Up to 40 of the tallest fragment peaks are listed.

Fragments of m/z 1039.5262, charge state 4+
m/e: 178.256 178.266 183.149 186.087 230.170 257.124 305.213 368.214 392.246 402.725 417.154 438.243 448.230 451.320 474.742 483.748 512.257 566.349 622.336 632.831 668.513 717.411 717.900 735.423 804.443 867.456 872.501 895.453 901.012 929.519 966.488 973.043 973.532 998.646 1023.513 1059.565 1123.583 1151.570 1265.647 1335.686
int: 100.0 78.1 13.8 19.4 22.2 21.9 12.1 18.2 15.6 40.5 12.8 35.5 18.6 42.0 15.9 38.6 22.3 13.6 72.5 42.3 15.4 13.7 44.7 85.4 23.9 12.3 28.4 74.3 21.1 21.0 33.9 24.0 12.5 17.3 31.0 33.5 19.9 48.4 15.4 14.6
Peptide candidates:
1. [TMTpro]-STELC[Carbamidomethyl]AGQLAGGVDSC[Carbamidomethyl]QGDSGGPLVC[Carbamidomethyl]FEK[TMTpro]DK[TMTpro]: confident
Modifications: a TMTpro tag on the N-terminus, carbamidomethylation on C5, carbamidomethylation on C16, carbamidomethylation on C26, a TMTpro tag on K29 and a TMTpro tag on K31
Elemental formula: C156[13C]21H287N41[15N]6O60S3
Error: +5.2 ppm
Cleavages seen: 16 of 30
Protein: Plasminogen (Plg, P20918)
Location: 743-773
Organism: Mus musculus
Measured neutral mass: 4154.076 Da
Peak assignments:
int(GQ) 186.087
int(AGQ) 257.124
tag ion 305.213
b1 392.246
int(C[Carbamidomethyl]AGQ) 417.154
y1 451.320
y2 566.349
b3 622.336
b4-H2O 717.411
y6++ 717.900
b4 735.423
a5 867.456
y9++ 872.501
b5 895.453
y10++ 901.012
y11++ 929.519
b6 966.488
y12++ 973.043
y3 998.646
b7 1023.513
b8 1151.570
b10 1335.686

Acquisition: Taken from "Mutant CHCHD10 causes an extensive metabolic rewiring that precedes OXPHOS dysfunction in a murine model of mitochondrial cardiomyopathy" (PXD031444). Organism: Mus musculus. Sample conditions: material: heart. The protease used was trypsin. Mass spectrometer Orbitrap Fusion Lumos, fragmentation HCD.